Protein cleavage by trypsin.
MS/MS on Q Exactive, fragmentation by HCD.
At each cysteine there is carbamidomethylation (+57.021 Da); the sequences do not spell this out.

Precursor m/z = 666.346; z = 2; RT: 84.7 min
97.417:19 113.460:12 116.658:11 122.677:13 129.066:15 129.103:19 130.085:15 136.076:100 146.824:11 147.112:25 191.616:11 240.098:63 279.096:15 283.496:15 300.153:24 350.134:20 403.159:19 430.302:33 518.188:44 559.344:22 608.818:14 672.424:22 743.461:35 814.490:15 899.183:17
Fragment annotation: 147.112 -> y1 +K | 430.302 -> y4 +GLL | 559.344 -> y5 +E | 672.424 -> y6 +L | 743.461 -> y7 +A | 814.490 -> y8 +A | 240.098 -> b2 +[-17.0265]-QQ | 403.159 -> b3 +Y | 518.188 -> b4 +D | 129.103 -> y1-H2O | 130.085 -> y1-NH3 | 279.096 -> YD internal | 300.153 -> LEG internal | 350.134 -> YDA internal | 136.076 -> Y immonium
Peptide candidates:
#1 [-17.0265]-QQYDAALEGLLK (prob. 99%)
PTMs: cyclisation to pyroglutamate on the N-terminus
Theoretical neutral mass: 1330.6769 Da
Intensity explained: 77%
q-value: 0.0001
Observed mass: 1330.677 Da
Stretches of unproven order: Q1-Q2, G9-L11